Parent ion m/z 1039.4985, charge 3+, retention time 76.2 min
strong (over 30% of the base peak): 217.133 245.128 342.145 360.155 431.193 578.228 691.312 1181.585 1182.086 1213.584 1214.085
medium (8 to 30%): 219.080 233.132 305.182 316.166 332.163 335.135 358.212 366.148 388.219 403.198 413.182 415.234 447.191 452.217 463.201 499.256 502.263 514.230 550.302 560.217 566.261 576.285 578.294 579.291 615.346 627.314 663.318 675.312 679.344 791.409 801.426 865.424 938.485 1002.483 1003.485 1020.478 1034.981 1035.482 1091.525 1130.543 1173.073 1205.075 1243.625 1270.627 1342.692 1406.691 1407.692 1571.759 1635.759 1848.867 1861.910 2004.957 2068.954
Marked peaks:
- 305.182: y3
- 452.217: y4
- 566.261: y5
- 679.344: y6
- 865.424: y7
- 1002.483: y8
- 1130.543: y9
- 1243.625: y10
- 1406.691: y11
- 1635.759: y13
- 1848.867: y15
- 2068.954: y17
- 1034.981: y17 2+
- 1091.525: y18 2+
- 1213.584: y20 2+
- 360.155: b3
- 431.193: b4
- 578.228: b5
- 691.312: b6
- 388.219: y4-CH4SO
- 502.263: y5-CH4SO
- 615.346: y6-CH4SO
- 801.426: y7-CH4SO
- 938.485: y8-CH4SO
- 1342.692: y11-CH4SO
- 1571.759: y13-CH4SO
- 2004.957: y17-CH4SO
- 1181.585: y20-CH4SO 2+
- 1205.075: y20-NH3 2+
- 342.145: b3-H2O
- 413.182: b4-H2O
- 514.230: b5-CH4SO
- 560.217: b5-H2O
- 627.314: b6-CH4SO
- 332.163: a3
- 403.198: a4
- 663.318: a6
- 217.133: internal PF-CO
- 219.080: internal AM(ox)
- 245.128: internal PF
- 316.166: internal PFA
- 335.135: internal GYN
- 358.212: internal LPF
- 366.148: internal FAM(ox)
- 415.234: internal PFIG
- 463.201: internal PFAM(ox)
- 576.285: internal PFAM(ox)L
- 578.294: internal PFIGY
- 1003.485: y8 isotope
- 1035.482: y17 2+ isotope
- 1182.086: y20-CH4SO 2+ isotope
- 1214.085: y20 2+ isotope
- 1407.692: y11 isotope
Assignment: DPFAM(ox)LPFIGYNVNDYLQHWLNM(ox)GTK
How sure: almost certain
Formula: C144H206N34O40S2
Calculated mass: 3115.4572 Da
Mass error: +5.3 ppm
Explained intensity: 92%
Backbone bonds with an ion: 17 of 25
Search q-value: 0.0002
Source protein: Phosphoenolpyruvate carboxykinase [GTP] (pckG, A3DJE3)
Location: 457-482
Precursor neutral mass: 3115.474 Da

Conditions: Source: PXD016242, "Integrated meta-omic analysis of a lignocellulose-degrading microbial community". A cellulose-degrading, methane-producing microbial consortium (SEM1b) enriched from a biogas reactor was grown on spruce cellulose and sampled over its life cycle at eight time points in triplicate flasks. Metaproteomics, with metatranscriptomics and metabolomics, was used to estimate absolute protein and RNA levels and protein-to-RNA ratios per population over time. Experimental condition: organism: SEM1b microbial consortium (Ruminiclostridium thermocellum, Coprothermobacter proteolyticus, Methanothermobacter thermautotrophicus and others); material: cells from culture; medium: spruce cellulose medium; time: 23 h. The peptides come from proteins digested with trypsin. These are HCD spectra acquired on Q Exactive.